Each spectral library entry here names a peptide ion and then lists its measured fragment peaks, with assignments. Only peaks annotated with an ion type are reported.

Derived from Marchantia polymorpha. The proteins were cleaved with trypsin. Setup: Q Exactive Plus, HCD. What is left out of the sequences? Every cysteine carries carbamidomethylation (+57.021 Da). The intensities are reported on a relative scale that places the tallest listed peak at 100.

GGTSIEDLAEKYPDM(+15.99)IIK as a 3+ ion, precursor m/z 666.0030
115.050 (21%) (b2) | 129.102 (89%) (y1-H2O) | 130.086 (10%) (y1-NH3) | 136.076 (38%) (immonium Y) | 147.112 (28%) (y1)
157.133 (10%) (internal-LA-CO) | 173.128 (28%) (internal-SI-CO) | 185.128 (19%) (internal-LA) | 188.102 (13%) (a3) | 198.086 (20%) (b3-H2O)
201.123 (24%) (internal-SI) | 216.097 (35%) (b3) | 229.117 (21%) (internal-DL) | 245.075 (12%) (internal-ED) | 260.196 (26%) (y2)
285.118 (52%) (b4-H2O) | 358.160 (22%) (internal-IED) | 366.700 (13%) (y6 2+) | 398.203 (18%) (b5-H2O) | 429.195 (19%) (internal-EDLA)
512.279 (10%) (y8 2+) | 520.312 (16%) (y4) | 612.320 (11%) (y10 2+) | 659.997 (18%) (prec-H2O 3+) | 668.858 (24%) (y11 2+)
726.377 (31%) (y12 2+) | 732.392 (100%) (y6) | 758.893 (20%) (y13-CH4SO 2+) | 781.886 (23%) (y13-H2O 2+) | 790.896 (95%) (y13 2+)
815.439 (24%) (y14-CH4SO 2+) | 847.435 (65%) (y14 2+) | 858.953 (23%) (y15-CH4SO 2+) | 890.951 (78%) (y15 2+) | 895.451 (50%) (y7)
955.434 (11%) (b10-H2O) | 959.545 (10%) (y8-CH4SO) | 1023.544 (18%) (y8) | 1152.583 (17%) (y9) | 1223.618 (14%) (y10)
Confidence: 99%

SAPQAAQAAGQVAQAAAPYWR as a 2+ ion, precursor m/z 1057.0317
101.070 (5%) (immonium Q) | 136.074 (5%) (immonium Y) | 175.118 (23%) (y1) | 198.122 (5%) (internal-PQ-CO) | 226.118 (34%) (internal-PQ)
297.155 (27%) (internal-APQ) | 361.194 (6%) (y2) | 366.173 (7%) (b4-H2O) | 368.192 (23%) (internal-APQA) | 437.214 (16%) (b5-H2O)
455.223 (14%) (b5) | 496.250 (25%) (internal-PQAAQ) | 508.251 (15%) (b6-H2O) | 509.237 (6%) (b6-NH3) | 526.263 (12%) (b6)
567.288 (13%) (internal-PQAAQA) | 604.277 (5%) (y4-NH3) | 621.312 (100%) (y4) | 636.301 (6%) (b7-H2O) | 692.350 (41%) (y5)
697.361 (5%) (a8) | 707.350 (8%) (b8-H2O) | 708.324 (7%) (b8-NH3) | 725.358 (15%) (b8) | 763.385 (24%) (y6)
778.371 (5%) (b9-H2O) | 796.397 (10%) (b9) | 834.427 (22%) (y7) | 962.479 (18%) (y8) | 963.463 (7%) (b11-H2O)
969.486 (9%) (y19-NH3 2+) | 977.995 (41%) (y19 2+) | 1033.522 (38%) (y9) | 1048.017 (6%) (prec-H2O 2+) | 1132.589 (22%) (y10)
1133.579 (9%) (b13-H2O) | 1260.656 (9%) (y11) | 1317.667 (52%) (y12) | 1388.707 (50%) (y13) | 1459.737 (37%) (y14)
1587.799 (25%) (y15) | 1658.841 (16%) (y16)
Confidence: 99%

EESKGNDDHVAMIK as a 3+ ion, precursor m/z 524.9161
102.055 (14%) (a1) | 104.053 (8%) (immonium M) | 110.072 (44%) (immonium H) | 129.102 (100%) (y1-H2O) | 130.086 (57%) (y1-NH3)
147.113 (82%) (y1) | 216.134 (19%) (internal-SK) | 231.097 (28%) (a2) | 241.082 (14%) (b2-H2O) | 253.093 (7%) (internal-DH)
259.092 (11%) (b2) | 260.197 (24%) (y2) | 302.154 (6%) (internal-VAM) | 349.704 (14%) (y6 2+) | 391.238 (7%) (y3)
407.219 (17%) (y7 2+) | 438.886 (10%) (y12 3+) | 462.274 (23%) (y4) | 497.697 (35%) (b9-H2O 2+) | 506.703 (17%) (b9 2+)
513.243 (14%) (y9-NH3 2+) | 518.912 (55%) (prec-H2O 3+) | 547.231 (21%) (b10-H2O 2+) | 550.263 (20%) (y10 2+) | 556.234 (10%) (b10 2+)
561.343 (20%) (y5) | 582.749 (47%) (b11-H2O 2+) | 591.754 (26%) (b11 2+) | 614.312 (6%) (y11 2+) | 648.269 (6%) (b12-H2O 2+)
657.833 (12%) (y12 2+) | 698.403 (5%) (y6) | 742.302 (8%) (b7-H2O) | 857.323 (13%) (b8-H2O) | 875.339 (8%) (b8)
994.385 (6%) (b9-H2O) | 1099.519 (5%) (y10)
Confidence: 99%

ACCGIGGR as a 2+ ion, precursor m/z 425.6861
112.087 (6%) (immonium R-NH3) | 133.043 (16%) (immonium C(cam)) | 158.092 (8%) (y1-NH3) | 171.112 (4%) (internal-GI) | 175.118 (28%) (y1)
204.080 (20%) (a2) | 218.058 (4%) (internal-CG) | 232.074 (32%) (b2) | 232.140 (7%) (y2) | 272.135 (4%) (y3-NH3)
289.161 (27%) (y3) | 310.152 (6%) (y6 2+) | 321.068 (6%) (internal-CC) | 331.143 (5%) (internal-CGI) | 390.167 (12%) (y7 2+)
402.247 (7%) (y4) | 459.266 (50%) (y5) | 602.271 (8%) (y6-NH3) | 619.297 (100%) (y6)
Confidence: 99%

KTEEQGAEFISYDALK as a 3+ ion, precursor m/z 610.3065
102.055 (26%) (immonium E) | 120.081 (100%) (immonium F) | 129.102 (23%) (y1-H2O) | 130.086 (6%) (y1-NH3) | 136.075 (14%) (immonium Y)
147.113 (15%) (y1) | 260.197 (8%) (y2) | 315.129 (33%) (internal-EQG) | 331.233 (9%) (y3) | 366.132 (11%) (internal-SYD)
446.261 (11%) (y4) | 673.316 (16%) (b6) | 696.356 (86%) (y6) | 744.350 (15%) (b7) | 809.437 (28%) (y7)
873.394 (41%) (b8) | 956.507 (14%) (y8) | 1020.461 (27%) (b9) | 1085.546 (6%) (y9)
Confidence: 99%

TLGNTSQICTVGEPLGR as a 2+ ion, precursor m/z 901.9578
101.071 (5%) (immonium Q) | 175.119 (10%) (y1) | 187.144 (38%) (a2) | 215.139 (21%) (b2) | 216.098 (7%) (internal-NT)
232.139 (19%) (y2) | 272.162 (7%) (b3) | 273.120 (11%) (internal-GNT) | 285.157 (5%) (internal-LGN) | 386.204 (10%) (b4)
425.253 (5%) (y4-NH3) | 442.277 (100%) (y4) | 459.258 (4%) (a5) | 469.240 (8%) (b5-H2O) | 487.253 (10%) (b5)
556.271 (5%) (b6-H2O) | 571.322 (12%) (y5) | 628.340 (71%) (y6) | 684.335 (11%) (b7-H2O) | 685.322 (8%) (b7-NH3)
702.339 (6%) (b7) | 727.407 (20%) (y7) | 797.421 (5%) (b8-H2O) | 798.405 (8%) (b8-NH3) | 815.424 (5%) (b8)
828.457 (32%) (y8) | 892.955 (6%) (prec-H2O 2+) | 988.485 (93%) (y9) | 1101.569 (65%) (y10) | 1212.589 (8%) (y11-NH3)
1229.629 (28%) (y11) | 1316.657 (52%) (y12) | 1417.709 (20%) (y13) | 1588.777 (17%) (y15)
Confidence: 99%